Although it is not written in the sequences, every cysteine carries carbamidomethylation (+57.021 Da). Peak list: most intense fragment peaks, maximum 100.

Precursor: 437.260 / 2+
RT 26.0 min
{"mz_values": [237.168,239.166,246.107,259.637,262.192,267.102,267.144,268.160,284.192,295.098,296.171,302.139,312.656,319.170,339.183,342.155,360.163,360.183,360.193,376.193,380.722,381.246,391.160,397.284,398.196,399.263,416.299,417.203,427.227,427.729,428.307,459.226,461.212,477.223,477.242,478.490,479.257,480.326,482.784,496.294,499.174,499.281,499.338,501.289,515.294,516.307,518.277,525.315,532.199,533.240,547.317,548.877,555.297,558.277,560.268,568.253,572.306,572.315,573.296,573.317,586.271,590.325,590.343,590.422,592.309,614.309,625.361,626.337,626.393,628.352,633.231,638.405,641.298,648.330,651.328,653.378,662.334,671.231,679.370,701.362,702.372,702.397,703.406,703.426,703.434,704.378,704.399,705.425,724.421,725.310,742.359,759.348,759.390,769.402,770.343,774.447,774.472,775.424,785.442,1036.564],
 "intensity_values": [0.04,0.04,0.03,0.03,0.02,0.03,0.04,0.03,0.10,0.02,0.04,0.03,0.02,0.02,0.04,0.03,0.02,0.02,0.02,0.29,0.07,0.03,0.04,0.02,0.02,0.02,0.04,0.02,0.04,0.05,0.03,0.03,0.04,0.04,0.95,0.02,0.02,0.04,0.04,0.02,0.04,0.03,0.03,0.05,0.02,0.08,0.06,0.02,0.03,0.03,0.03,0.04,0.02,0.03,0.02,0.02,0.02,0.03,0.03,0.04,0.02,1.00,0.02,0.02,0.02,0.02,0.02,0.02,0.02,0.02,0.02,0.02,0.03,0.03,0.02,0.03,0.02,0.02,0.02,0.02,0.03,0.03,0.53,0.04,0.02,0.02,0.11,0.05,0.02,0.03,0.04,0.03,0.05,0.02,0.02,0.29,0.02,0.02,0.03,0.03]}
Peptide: VAIITGSGR
Confidence in the match: near certain, 99%
Not ruled out: none
Intensity explained: 56% | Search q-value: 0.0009 | Organism: Candidatus Lokiarchaeum | Measured neutral mass: 872.505 Da | Residues the ladder does not order: S7-R9
Fragment matches:
internal-TGS	246.107
b3	284.192
y3	319.170
y4	376.193
b4	397.284
internal-AIIT	399.263
y5-H2O	459.226
y5	477.242
y6-H2O	572.315
y6-NH3	573.296
y6	590.325
y7	703.406
y8	774.447

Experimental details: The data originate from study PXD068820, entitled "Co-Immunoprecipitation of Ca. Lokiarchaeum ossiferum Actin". The sample is from Candidatus Lokiarchaeum ossiferum. The proteins were cleaved with trypsin. Instrument for these spectra: timsTOF HT.